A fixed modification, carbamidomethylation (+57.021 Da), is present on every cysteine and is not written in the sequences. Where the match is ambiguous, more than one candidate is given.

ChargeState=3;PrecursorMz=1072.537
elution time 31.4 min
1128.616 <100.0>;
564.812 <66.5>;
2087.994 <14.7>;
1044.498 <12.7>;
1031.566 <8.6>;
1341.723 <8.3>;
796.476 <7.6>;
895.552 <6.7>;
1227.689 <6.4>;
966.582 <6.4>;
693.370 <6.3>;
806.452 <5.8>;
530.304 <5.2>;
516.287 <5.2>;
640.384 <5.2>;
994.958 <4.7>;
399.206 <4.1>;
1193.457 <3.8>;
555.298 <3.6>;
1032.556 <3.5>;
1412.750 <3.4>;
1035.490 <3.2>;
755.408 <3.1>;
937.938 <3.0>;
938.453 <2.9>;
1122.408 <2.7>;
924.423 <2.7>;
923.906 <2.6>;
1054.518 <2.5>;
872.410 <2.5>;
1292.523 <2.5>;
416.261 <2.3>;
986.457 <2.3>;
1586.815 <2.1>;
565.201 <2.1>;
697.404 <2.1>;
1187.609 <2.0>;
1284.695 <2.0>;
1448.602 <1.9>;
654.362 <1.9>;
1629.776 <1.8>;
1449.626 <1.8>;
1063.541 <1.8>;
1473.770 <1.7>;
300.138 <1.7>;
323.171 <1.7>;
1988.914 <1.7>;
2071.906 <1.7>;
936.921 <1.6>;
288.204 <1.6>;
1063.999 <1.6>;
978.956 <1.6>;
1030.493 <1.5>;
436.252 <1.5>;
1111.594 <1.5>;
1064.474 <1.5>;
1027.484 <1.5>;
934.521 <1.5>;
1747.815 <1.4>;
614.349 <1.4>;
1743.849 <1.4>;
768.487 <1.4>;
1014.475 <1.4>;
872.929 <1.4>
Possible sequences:
1) KLPAMVGVVAGTCQGCNMNVPPQLYNQLR (prob. 0.99)
Mods: only the fixed ones
Calculated monoisotopic mass: 3214.5872 Da
Matched intensity: 85%
Neutral mass: 3214.589 Da
Stretches of unproven order: K1-V6, G11-C13, G15-C16, L28-R29
What each peak is: y2 at 288.20, y3 at 416.26, y4 at 530.30, y5 at 693.37, y6 at 806.45, y7 at 934.52, y8 at 1031.57, y8^2 at 516.29, y9 at 1128.62, y9^2 at 564.81, y10 at 1227.69, y10^2 at 614.35, y11 at 1341.72, y13 at 1586.82, b6 at 640.38, b7 at 697.40, b8 at 796.48, b9 at 895.55, b10 at 966.58, b13 at 1284.70, b14 at 1412.75, b16 at 1629.78, b17 at 1743.85, b17^2 at 872.41, b18^2 at 937.94, b19 at 1988.91, b19^2 at 994.96, b20 at 2087.99, b20^2 at 1044.50, y9-NH3 at 1111.59, b19-NH3^2 at 986.46, b20-H2O^2 at 1035.49, a8 at 768.49, PAM internal at 300.14, PPQ internal at 323.17, PAMV internal at 399.21, PAMVGV internal at 555.30

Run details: The origin of the sample is Myxococcus xanthus DK 1622. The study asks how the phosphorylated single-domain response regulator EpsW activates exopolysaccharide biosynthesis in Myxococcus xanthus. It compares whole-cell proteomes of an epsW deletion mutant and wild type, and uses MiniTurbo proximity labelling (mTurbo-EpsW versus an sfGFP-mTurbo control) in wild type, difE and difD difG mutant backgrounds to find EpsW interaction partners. Experimental condition: strain: DK1622 background; material: cells. Peptides were produced with trypsin as the protease. Acquired on Orbitrap Exploris 480 with HCD.